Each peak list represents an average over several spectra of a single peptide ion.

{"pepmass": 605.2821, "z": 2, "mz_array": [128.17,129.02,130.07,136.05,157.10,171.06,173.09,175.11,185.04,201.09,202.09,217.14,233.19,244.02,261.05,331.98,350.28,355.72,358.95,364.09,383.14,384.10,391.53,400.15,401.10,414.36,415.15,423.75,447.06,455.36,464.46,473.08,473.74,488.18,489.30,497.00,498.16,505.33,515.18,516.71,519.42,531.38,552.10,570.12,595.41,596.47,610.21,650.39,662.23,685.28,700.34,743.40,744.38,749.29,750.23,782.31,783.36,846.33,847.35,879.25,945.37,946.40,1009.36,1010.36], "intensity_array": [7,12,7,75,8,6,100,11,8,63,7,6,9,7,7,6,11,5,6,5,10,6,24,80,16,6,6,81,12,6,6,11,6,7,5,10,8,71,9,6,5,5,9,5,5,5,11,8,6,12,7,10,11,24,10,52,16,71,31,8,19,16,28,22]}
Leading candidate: TVYPSM[+15.9949]DPQR
Match confidence: high
PTMs: oxidation on M6; Theoretical neutral mass: 1208.5496 Da; Intensity explained: 63%; Stretches of unproven order: T1-V2, P8-Q9
Assigned peaks: 136.05 (imm(Y)), 157.10 (y1-H2O), 173.09 (a2), 175.11 (y1), 201.09 (b2), 364.09 (b3), 383.14 (y3-NH3), 400.15 (y3), 401.10 (y3 isotope), 423.75 (y7²⁺), 505.33 (y8²⁺), 515.18 (y4), 662.23 (y5), 749.29 (y6), 750.23 (y6 isotope), 846.33 (y7), 847.35 (y7 isotope), 1009.36 (y8), 1010.36 (y8 isotope)

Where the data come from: Derived from Zea mays. Fragmentation used: HCD. Fragment tolerance: 0.5 m/z.